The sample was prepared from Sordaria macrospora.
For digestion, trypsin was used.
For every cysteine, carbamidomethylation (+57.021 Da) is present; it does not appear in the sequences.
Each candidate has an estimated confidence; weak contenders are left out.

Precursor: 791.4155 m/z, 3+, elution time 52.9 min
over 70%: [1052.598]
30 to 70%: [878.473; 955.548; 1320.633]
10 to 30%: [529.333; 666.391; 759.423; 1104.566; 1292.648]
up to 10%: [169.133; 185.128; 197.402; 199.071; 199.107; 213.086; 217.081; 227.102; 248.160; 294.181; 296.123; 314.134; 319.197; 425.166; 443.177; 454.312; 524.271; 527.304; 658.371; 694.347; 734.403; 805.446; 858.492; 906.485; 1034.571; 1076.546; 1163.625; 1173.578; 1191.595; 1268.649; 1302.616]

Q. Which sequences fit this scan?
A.
* ALLRPDPDPESEPPVTEPLATK (confidence 99%)

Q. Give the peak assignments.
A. [(248.160, "y2"), (319.197, "y3"), (529.333, "y5"), (658.371, "y6"), (759.423, "y7"), (858.492, "y8"), (955.548, "y9"), (1052.598, "y10"), (185.128, "b2"), (454.312, "b4"), (666.391, "b6"), (878.473, "b8"), (1104.566, "b10"), (1191.595, "b11"), (1320.633, "b12"), (1163.625, "y11-18"), (1173.578, "b11-18"), (1292.648, "a12"), (199.071, "int. ES-18"), (199.107, "int. PE-28"), (213.086, "int. PD"), (217.081, "int. ES"), (227.102, "int. PE"), (294.181, "int. PPV"), (296.123, "int. PES-18"), (314.134, "int. PES"), (425.166, "int. PDPD"), (443.177, "int. PESE"), (524.271, "int. PPVTE")]

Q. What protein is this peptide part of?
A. Methyltransferase type 11 domain-containing protein (SMACR_09494, A0A8S8ZFD4), residues 101 to 122.

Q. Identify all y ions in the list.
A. y2, y3, y5, y6, y7, y8, y9 and y10.